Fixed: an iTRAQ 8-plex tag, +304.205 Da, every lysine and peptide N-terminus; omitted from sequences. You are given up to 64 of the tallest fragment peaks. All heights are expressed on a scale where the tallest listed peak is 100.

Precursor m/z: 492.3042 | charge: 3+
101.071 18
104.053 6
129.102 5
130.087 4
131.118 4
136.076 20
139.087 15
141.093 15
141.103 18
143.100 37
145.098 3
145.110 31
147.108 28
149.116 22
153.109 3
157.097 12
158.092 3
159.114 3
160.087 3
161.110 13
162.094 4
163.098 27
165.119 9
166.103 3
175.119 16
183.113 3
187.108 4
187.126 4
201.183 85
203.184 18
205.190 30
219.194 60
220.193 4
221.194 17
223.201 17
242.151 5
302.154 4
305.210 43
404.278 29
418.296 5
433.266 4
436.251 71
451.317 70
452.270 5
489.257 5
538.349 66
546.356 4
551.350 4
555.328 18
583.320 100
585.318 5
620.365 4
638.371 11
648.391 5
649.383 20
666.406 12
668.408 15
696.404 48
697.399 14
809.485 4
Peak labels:
b2	583.320
b1	436.251
y1	451.317
y2	538.349
b3	696.404
tag ion	305.210
y3-17	649.383
immonium Q	101.071
a2	555.328
a3	668.408
y3	666.406
immonium M	104.053
y3-18	648.391
b4	809.485
Peptide: MFILQSK
Certainty: strong, 90%
Competing matches: none
PTMs: only the fixed ones
Molecular formula: C54[13C]14H115N15[15N]2O16S
Backbone bonds with an ion: 6 of 6
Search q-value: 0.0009
Observed mass: 1473.891 Da
Order taken from the database: none

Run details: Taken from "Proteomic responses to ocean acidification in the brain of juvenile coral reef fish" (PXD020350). Sampled organism(s): Acanthochromis polyacanthus. Experimental condition: material: whole brain; time: juvenile, 5 weeks old; extract: protein, tryptic peptides, SCX fractionated; mixed channels: control and elevated CO2 (short-term, long-term, inter-generational) for sensitive and tolerant parental phenotypes. Proteolysis: trypsin. Instrument of acquisition: Q Exactive HF.